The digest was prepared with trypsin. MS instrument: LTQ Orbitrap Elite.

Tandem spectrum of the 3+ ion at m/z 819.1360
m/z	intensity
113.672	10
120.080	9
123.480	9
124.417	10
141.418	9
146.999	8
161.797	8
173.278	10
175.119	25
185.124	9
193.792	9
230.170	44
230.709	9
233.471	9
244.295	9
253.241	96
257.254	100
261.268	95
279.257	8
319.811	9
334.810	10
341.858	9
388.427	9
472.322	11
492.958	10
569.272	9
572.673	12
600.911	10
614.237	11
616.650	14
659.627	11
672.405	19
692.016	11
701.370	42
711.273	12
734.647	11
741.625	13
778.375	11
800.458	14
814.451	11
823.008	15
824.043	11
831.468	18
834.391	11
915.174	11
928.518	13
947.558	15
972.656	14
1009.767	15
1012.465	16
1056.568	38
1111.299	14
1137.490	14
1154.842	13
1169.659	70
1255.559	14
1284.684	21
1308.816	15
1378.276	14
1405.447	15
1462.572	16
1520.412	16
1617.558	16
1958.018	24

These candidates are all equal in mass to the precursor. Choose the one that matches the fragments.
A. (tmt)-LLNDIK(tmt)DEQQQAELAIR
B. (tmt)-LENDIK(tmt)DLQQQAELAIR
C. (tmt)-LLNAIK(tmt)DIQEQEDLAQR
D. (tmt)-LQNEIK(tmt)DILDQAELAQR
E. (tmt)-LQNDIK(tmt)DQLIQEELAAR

Selected: B, (tmt)-LENDIK(tmt)DLQQQAELAIR. b and y ions matched: 6 for A, 10 for B, 1 for C, 1 for D and 1 for E.

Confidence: 0.99
What each peak is: 175.119 is y1; 230.170 is cleaved tag; 472.322 is y4; 672.405 is y6; 701.370 is b4; 800.458 is y7; 814.451 is b5; 928.518 is y8; 1056.568 is y9; 1169.659 is y10; 1284.684 is y11